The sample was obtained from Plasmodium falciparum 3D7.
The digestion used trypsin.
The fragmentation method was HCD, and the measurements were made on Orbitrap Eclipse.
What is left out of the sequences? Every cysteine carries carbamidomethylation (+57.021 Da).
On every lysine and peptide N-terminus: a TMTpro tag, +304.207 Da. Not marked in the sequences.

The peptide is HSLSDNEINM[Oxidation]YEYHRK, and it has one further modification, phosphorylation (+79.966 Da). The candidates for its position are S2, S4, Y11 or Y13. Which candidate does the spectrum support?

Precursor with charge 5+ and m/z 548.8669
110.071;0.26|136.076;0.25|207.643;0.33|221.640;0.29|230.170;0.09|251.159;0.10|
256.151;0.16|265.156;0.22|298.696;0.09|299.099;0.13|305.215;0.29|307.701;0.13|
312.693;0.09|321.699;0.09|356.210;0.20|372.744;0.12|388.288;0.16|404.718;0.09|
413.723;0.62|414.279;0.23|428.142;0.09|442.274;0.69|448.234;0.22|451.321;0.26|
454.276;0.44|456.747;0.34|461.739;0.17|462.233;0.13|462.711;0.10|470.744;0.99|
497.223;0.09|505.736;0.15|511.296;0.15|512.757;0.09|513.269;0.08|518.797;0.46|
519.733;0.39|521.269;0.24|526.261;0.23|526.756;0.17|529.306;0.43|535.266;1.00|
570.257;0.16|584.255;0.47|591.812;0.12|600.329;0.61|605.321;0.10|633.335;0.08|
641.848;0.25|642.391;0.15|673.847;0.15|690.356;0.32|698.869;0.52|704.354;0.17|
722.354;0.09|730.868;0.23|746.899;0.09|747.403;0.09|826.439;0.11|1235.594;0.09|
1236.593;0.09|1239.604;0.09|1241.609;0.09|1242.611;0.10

b2^2 at 265.156, b2 at 529.306 and b3 at 642.391 can be explained by S4 but not by S2. There is a fit between b6^2 at 519.733, b7^2 at 584.255 and y6^2 at 600.329 and S4, and none between b6^2 at 519.733, b7^2 at 584.255 and y6^2 at 600.329 and Y11. Judged by y5^2 at 518.797, b7^2 at 584.255 and y6^2 at 600.329, the fit is to S4 and not to Y13. Localized to S4: HSLS[Phospho]DNEINM[Oxidation]YEYHRK.

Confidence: firm
Peak labels:
* 110.071 = H immonium
* 136.076 = Y immonium
* 221.640 = b1^2
* 256.151 = b2-H2O^2
* 265.156 = b2^2
* 305.215 = tag ion
* 312.693 = b3-H2O^2
* 321.699 = b3^2
* 356.210 = b4-H3PO4^2
* 372.744 = y3^2
* 413.723 = b5-H3PO4^2
* 414.279 = a1
* 442.274 = b1
* 451.321 = y1
* 454.276 = y4^2
* 462.711 = b5^2
* 470.744 = b6-H3PO4^2
* 511.296 = b2-H2O
* 518.797 = y5^2
* 519.733 = b6^2
* 529.306 = b2
* 535.266 = b7-H3PO4^2
* 584.255 = b7^2
* 591.812 = b8-H3PO4^2
* 600.329 = y6^2
* 641.848 = y7-CH4SO^2
* 642.391 = b3
* 673.847 = y7^2
* 698.869 = y8-CH4SO^2
* 722.354 = b10-H3PO4^2
* 730.868 = y8^2
* 826.439 = b5-H3PO4